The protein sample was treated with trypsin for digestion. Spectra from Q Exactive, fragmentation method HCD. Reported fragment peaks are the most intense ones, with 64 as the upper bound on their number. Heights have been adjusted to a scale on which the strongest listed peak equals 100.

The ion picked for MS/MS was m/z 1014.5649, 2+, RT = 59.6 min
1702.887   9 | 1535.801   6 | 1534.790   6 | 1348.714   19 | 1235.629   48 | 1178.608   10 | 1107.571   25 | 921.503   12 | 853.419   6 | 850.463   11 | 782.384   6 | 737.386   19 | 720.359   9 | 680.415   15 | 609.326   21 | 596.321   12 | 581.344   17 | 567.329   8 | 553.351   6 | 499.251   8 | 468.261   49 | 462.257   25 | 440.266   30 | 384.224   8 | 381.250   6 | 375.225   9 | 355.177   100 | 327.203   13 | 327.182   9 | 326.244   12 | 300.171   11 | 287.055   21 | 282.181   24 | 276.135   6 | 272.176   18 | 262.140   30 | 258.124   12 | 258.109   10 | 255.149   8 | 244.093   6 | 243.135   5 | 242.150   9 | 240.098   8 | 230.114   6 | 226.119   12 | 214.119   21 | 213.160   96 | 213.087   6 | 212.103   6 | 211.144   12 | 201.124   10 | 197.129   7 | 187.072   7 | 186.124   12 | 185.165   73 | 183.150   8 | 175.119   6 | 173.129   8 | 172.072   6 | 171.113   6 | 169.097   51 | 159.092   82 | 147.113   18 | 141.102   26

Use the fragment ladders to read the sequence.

With m/z 1014.5649 and charge 2+, the precursor has a neutral mass of 2027.115 Da.

y series, reading in from the C-terminus, initial value water plus a proton (19.018):
y1 147.113: +128.095 = K
y2 262.140: +115.027 = D
y3 375.225: +113.085 = L/I
y4 462.257: +87.032 = S
y5 609.326: +147.069 = F
y6 737.386: +128.060 = Q
y7 850.463: +113.077 = L/I
y8 921.503: +71.040 = A
y? 1107.571: +186.068 = a gap consistent with W, or A + D, or E + G
y? 1178.608: +71.037 = A
y? 1235.629: +57.021 = G
y? 1348.714: +113.085 = L/I
y? 1534.790: +186.076 = W
y? 1702.887: +168.097 = a gap consistent with A + P
How far from the last y ion to MH+? 325.24 = an unread stretch

b series, read from the N-terminus, starting from a proton (1.007):
b2 213.160: +212.153 = a gap consistent with L/I + V
b3 326.244: +113.084 = L/I
b? 680.415: +354.171 = an unread stretch

So far the sequence reads [212.153]L[168.097]WLGA[186.068]ALQFSLDK, with masses in place of the unread parts. Leu and Ile weigh the same, so both are written L.

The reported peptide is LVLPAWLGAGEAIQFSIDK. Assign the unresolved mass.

Gap 212.153 -> LV (212.152)
Gap 168.097 -> PA (168.090)
Gap 186.068 -> GE (186.064)
Peptide mass: 2027.109 Da (calculated).

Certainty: very strong
Explained peaks:
mz,ion
147.113,y1
262.140,y2
375.225,y3
462.257,y4
609.326,y5
737.386,y6
850.463,y7
921.503,y8
1107.571,y10
1178.608,y11
1235.629,y12
1348.714,y13
1534.790,y14
1702.887,y16
213.160,b2
326.244,b3
680.415,b6
720.359,y6-NH3
185.165,a2
141.102,int(PA-CO)
169.097,int(PA)
171.113,int(LG)
173.129,int(SI-CO)
183.150,int(LP-CO)
187.072,int(GE)
201.124,int(SI)
211.144,int(LP)
240.098,int(AGE-H2O)
242.150,int(IQ)
258.109,int(AGE)
258.124,int(AW)
272.176,int(WL-CO)
276.135,int(QF)
282.181,int(LPA)
300.171,int(WL)
355.177,int(PAW)
381.250,int(VLPA)
468.261,int(LPAW)
596.321,int(PAWLGA)
159.092,imm(W)
1535.801,y14 13C